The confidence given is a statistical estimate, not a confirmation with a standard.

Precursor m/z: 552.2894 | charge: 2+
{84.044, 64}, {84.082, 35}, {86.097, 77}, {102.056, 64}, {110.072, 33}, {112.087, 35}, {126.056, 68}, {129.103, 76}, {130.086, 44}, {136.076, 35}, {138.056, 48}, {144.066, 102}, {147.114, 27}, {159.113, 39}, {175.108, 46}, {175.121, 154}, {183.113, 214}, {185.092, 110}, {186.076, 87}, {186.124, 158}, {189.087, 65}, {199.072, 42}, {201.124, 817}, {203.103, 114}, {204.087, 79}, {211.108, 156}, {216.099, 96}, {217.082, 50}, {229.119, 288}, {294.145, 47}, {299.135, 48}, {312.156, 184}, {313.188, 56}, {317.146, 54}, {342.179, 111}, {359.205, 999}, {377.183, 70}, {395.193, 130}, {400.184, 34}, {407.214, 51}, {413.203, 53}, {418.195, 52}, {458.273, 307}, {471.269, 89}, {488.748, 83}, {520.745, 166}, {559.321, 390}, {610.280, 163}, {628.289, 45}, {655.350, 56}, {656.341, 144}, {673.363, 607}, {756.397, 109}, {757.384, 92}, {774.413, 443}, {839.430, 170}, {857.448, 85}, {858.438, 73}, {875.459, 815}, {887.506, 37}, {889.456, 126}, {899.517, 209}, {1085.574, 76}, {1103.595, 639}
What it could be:
* EVTTNTVPSR [0.99]
Elemental formula: C45H78N14O18 | Calculated monoisotopic mass: 1102.5619 Da | Precursor error: +2.2 ppm | Explained intensity: 66% | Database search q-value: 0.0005 | From protein: Ephrin type-A receptor 4 (EPHA4, P54764) | Protein positions: 529-538 | Neutral mass: 1102.564 Da
Peak annotations:
175.121 y1 +R
359.205 y3 +PS
458.273 y4 +V
559.321 y5 +T
673.363 y6 +N
774.413 y7 +T
875.459 y8 +T
229.119 b2 +EV
342.179 y3-NH3
655.350 y6-H2O
656.341 y6-NH3
756.397 y7-H2O
757.384 y7-NH3
857.448 y8-H2O
858.438 y8-NH3
211.108 b2-H2O
312.156 b3-H2O
413.203 b4-H2O
628.289 b6-H2O
102.056 a1
201.124 a2
175.108 int. TT-CO
185.092 int. PS
203.103 int. TT
216.099 int. TN
299.135 int. TTN-H2O
317.146 int. TTN
418.195 int. TTNT
84.044 imm E-H2O
112.087 imm R-NH3

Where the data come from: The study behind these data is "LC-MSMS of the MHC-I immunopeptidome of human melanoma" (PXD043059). The sample analysed here came from Homo sapiens. Sample details: extract: MHC class I immunoprecipitated peptides. A protease was not used on the sample before the peptides were measured. Instrument of acquisition: orbitrap.